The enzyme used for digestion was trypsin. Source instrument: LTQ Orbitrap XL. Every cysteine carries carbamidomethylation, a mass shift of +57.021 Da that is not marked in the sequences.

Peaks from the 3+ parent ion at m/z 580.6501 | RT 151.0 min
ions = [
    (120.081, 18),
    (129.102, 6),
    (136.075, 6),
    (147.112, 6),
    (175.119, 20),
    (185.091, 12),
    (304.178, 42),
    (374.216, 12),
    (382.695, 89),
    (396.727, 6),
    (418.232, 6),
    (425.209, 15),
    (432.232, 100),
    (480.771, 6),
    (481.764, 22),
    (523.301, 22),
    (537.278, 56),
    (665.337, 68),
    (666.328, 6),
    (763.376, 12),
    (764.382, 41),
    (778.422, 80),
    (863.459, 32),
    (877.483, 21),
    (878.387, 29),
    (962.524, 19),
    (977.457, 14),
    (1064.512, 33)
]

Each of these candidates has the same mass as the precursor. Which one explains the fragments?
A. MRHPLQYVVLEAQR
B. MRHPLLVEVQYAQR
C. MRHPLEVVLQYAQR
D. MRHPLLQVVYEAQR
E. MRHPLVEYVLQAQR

C, peptide MRHPLEVVLQYAQR.

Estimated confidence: 0.99
Fragment matches:
136.075 → immonium Y
175.119 → y1
374.216 → y3
382.695 → b6^2
425.209 → b3
432.232 → b7^2
481.764 → b8^2
537.278 → y4
665.337 → y5
764.382 → b6
778.422 → y6
863.459 → b7
877.483 → y7
962.524 → b8